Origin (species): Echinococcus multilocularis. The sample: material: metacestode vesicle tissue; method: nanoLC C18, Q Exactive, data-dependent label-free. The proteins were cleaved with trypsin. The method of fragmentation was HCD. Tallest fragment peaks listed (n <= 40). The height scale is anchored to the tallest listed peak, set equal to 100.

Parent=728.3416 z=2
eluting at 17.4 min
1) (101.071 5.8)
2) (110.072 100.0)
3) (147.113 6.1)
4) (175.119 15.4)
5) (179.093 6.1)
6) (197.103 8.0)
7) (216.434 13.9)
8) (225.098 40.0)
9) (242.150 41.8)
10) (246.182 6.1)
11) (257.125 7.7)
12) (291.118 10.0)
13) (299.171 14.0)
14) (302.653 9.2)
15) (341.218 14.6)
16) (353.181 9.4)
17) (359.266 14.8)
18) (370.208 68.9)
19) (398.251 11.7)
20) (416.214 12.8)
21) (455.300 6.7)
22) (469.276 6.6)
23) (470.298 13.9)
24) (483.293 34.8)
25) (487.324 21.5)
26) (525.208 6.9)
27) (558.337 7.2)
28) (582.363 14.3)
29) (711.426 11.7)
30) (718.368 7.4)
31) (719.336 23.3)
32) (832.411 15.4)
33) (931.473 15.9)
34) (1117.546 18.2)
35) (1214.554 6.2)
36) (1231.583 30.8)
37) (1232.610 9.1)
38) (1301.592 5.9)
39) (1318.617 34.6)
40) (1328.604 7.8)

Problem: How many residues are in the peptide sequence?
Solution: The peptide is 13 residues long.

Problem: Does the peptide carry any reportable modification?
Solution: Yes. Present: carbamidomethylation on C8.

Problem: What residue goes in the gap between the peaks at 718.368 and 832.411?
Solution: The match is asparagine (N): gap 114.043, residue mass 114.043.

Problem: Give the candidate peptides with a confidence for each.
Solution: HSNGEVNC[Carbamidomethyl]GINVR, 99%

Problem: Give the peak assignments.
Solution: {"175.119": "y1", "558.337": "y5", "718.368": "y6", "832.411": "y7", "931.473": "y8", "1117.546": "y10", "1231.583": "y11", "1318.617": "y12", "225.098": "b2", "525.208": "b5", "1214.554": "y11-NH3", "1301.592": "y12-NH3", "197.103": "a2", "719.336": "prec-H2O 2+", "110.072": "immonium H"}